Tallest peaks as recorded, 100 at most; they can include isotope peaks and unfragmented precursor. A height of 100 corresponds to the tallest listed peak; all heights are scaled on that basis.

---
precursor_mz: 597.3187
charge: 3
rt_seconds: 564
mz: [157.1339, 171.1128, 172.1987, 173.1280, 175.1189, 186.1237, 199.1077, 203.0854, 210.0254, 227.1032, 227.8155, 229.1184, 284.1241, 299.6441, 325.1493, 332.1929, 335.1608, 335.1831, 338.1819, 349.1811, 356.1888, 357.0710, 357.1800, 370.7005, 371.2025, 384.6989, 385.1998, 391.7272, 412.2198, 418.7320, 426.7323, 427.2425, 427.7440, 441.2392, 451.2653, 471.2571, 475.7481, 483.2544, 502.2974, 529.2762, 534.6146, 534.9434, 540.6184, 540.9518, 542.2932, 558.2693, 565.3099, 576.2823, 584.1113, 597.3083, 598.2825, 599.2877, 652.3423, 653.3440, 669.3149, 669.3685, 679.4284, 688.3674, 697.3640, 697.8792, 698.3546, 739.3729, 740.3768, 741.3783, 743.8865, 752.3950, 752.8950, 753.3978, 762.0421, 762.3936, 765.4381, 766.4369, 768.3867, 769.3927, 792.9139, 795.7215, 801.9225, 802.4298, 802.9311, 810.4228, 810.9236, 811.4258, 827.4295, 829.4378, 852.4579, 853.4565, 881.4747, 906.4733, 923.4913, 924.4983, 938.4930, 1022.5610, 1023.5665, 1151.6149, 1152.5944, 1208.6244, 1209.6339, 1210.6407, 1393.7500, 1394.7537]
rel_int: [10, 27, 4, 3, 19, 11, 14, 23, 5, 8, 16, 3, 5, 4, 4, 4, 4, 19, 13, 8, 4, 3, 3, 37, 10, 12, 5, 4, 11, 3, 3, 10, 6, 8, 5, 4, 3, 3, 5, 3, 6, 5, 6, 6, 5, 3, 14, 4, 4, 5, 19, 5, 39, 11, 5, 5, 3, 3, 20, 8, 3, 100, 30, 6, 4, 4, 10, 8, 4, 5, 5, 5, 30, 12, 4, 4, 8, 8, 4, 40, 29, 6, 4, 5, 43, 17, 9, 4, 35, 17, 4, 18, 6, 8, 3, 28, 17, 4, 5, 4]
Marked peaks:
mz,ion
739.3729,y6
852.4579,y7
810.4228,y15(2+)
652.3423,y5
923.4913,y8
768.3867,b8
740.3768,y6 M+1
810.9236,y15(2+) M+1
1208.6244,y11
171.1128,b2
598.2825,internal PEGKGE
175.1189,y1
1022.5610,y9
924.4983,y8 M+1
853.4565,y7 M+1
1209.6339,y11 M+1
565.3099,y4
199.1077,internal PE-CO
338.1819,y2
384.6989,b8(2+)
769.3927,b8 M+1
186.1237,internal GK
653.3440,y5 M+1
412.2198,internal PEGK
752.8950,y14-H2O(2+)
227.1032,internal PE
753.3978,y14-H2O(2+) M+1
1151.6149,y10
811.4258,y15(2+) M+2
1023.5665,y9 M+1
741.3783,y6 M+2
540.6184,y15(3+)
540.9518,y15(3+) M+1
385.1998,b8(2+) M+1
284.1241,internal PEG
599.2877,internal PEGKGE M+1
1393.7500,y13
451.2653,y3
938.4930,b10
906.4733,y8-NH3
1394.7537,y13 M+1
1210.6407,y11 M+2
426.7323,y7(2+)
688.3674,y13-H2O(2+)
229.1184,internal EV
Best candidate: AVPEGKGEVALSSNIYR 99%
PTMs: none; Chemical formula: C78H128N22O26; Error: -1.5 ppm; Matched intensity: 66%; Cleavages seen: 13 of 16; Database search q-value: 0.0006; Measured neutral mass: 1788.934 Da; Order taken from the database: A1-V2, P3-E4, G5-K6

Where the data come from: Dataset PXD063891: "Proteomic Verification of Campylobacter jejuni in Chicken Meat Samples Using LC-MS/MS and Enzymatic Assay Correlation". Bacterial colonies isolated from retail chicken meat, screened with a chromogenic hippuricase assay for Campylobacter jejuni, were analysed by shotgun proteomics to verify species identity. Isolates with both positive and negative enzymatic results were included. Conditions of this sample: material: bacterial colonies isolated from retail chicken meat; medium: selective agar, microaerobic, 37 °C; extract: whole-cell lysate, in-gel trypsin digest. The sample was digested using trypsin. The instrument was Orbitrap Exploris 240.